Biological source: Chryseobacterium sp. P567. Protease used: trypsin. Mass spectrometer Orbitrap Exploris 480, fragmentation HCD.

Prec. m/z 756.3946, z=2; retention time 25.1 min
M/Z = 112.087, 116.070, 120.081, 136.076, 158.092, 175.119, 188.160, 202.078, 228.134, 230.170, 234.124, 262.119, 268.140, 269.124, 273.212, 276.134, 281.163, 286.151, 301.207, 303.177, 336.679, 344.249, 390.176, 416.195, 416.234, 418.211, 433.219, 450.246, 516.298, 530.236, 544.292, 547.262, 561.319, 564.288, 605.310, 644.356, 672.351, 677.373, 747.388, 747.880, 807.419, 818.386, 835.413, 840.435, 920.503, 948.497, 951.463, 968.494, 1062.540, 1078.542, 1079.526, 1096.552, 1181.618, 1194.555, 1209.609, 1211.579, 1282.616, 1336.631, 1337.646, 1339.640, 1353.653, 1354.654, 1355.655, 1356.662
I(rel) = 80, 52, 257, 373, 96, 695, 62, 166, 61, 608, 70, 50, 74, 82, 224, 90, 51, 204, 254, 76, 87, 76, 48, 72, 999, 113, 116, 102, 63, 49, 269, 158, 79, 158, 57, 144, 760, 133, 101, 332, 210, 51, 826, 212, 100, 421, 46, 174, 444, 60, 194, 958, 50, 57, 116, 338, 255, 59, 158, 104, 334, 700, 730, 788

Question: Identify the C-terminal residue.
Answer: The residue is arginine (R).

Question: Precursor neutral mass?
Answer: 1510.775 Da; that is (m/z − 1.00728) times 2.

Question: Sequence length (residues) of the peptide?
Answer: It contains 10 residues.

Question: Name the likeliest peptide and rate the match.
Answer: (+229.16)-ADQQYINFQR
P(correct): 99%

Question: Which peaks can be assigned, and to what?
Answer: 112.087 R-NH3 immonium, 120.081 F immonium, 136.076 Y immonium, 158.092 y1-NH3, 175.119 y1, 228.134 internal-IN, 230.170 whole tag, 234.124 internal-NF-CO, 262.119 internal-NF, 273.212 a1, 276.134 internal-FQ, 286.151 y2-NH3, 301.207 b1, 303.177 y2, 390.176 internal-NFQ, 416.234 b2, 433.219 y3-NH3, 450.246 y3, 516.298 a3, 544.292 b3, 547.262 y4-NH3, 564.288 y4, 644.356 a4, 672.351 b4, 677.373 y5, 747.388 precursor-H2O 2+, 747.880 precursor-NH3 2+, 807.419 a5, 818.386 b5-NH3, 835.413 b5, 840.435 y6, 920.503 a6, 948.497 b6, 951.463 y7-NH3, 968.494 y7, 1062.540 b7, 1079.526 y8-NH3, 1096.552 y8, 1181.618 a8, 1194.555 y9-NH3, 1209.609 b8, 1211.579 y9

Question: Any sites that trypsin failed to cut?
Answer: The peptide contains none.

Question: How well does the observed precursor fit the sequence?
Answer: Using the theoretical m/z of 756.3938, one obtains an error of +1.0 ppm.

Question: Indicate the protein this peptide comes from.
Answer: LemA family protein (AOB46_18315, A0A0N0ZTK9, Chryseobacterium indologenes), residues 131 to 140; it is shared, with other genes numbering 4.